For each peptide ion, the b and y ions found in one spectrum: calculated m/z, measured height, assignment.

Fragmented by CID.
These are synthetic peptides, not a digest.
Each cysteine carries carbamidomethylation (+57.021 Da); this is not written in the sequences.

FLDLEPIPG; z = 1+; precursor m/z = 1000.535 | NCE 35
925.503  3% = b8; 828.450  100% = b7; 715.366  8% = b6; 618.313  19% = b5;
512.271  1% = y5; 489.271  2% = b4; 383.229  11% = y4; 376.187  1% = b3

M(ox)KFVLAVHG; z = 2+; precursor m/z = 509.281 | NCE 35
870.520  6% = y8; 805.464  82% = b7; 742.425  100% = y7; 706.396  28% = b6;
635.359  16% = b5; 595.356  65% = y6; 522.274  13% = b4; 496.288  38% = y5;
471.765  72% = b8(2+); 435.763  12% = y8(2+); 423.206  38% = b3; 403.236  4% = b7(2+);
383.204  24% = y4; 371.716  2% = y7(2+); 353.701  2% = b6(2+); 312.167  11% = y3;
276.138  28% = b2; 213.098  46% = y2

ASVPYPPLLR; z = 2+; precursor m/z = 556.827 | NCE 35
855.509  25% = y7; 595.393  9% = y5; 518.261  2% = b5; 477.792  10% = y8(2+);
428.258  100% = y7(2+); 298.200  2% = y5(2+); 258.145  2% = b3

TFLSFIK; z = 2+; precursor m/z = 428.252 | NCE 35
754.450  3% = y6; 709.392  1% = b6; 607.381  100% = y5; 494.297  16% = y4;
407.265  1% = y3; 377.729  2% = y6(2+); 362.207  5% = b3; 249.123  41% = b2

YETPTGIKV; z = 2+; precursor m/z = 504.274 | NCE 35
890.462  4% = b8; 844.477  4% = y8; 762.367  28% = b7; 715.435  100% = y7;
614.387  45% = y6; 592.261  1% = b5; 517.334  2% = y5; 445.735  2% = b8(2+);
416.287  4% = y4; 394.161  21% = b3; 359.265  1% = y3; 358.221  4% = y7(2+);
293.113  51% = b2; 246.181  32% = y2

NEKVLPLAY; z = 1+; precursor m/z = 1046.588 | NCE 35
932.545  3% = y8; 865.514  85% = b8; 803.503  14% = y7; 794.477  21% = b7;
681.393  4% = b6; 584.340  100% = b5; 576.339  23% = y5; 471.256  19% = b4;
463.255  17% = y4; 372.188  4% = b3

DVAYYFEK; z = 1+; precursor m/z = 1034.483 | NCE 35
919.456  100% = y7; 888.377  28% = b7; 820.388  73% = y6; 759.335  36% = b6;
749.350  91% = y5; 612.266  34% = b5; 586.287  94% = y4; 449.203  26% = b4;
423.224  66% = y3

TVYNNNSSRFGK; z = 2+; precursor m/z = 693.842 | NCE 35
1240.571  5% = b11; 1186.560  14% = y10; 1183.549  4% = b10; 1036.481  6% = b9;
1023.497  11% = y9; 909.454  8% = y8; 795.411  7% = y7; 681.368  9% = y6;
643.318  6% = y11(2+); 620.789  2% = b11(2+); 594.336  100% = y5; 592.273  2% = b5;
512.252  10% = y9(2+); 507.304  4% = y4; 478.230  1% = b4; 364.187  2% = b3;
351.203  4% = y3; 204.134  2% = y2; 201.123  2% = b2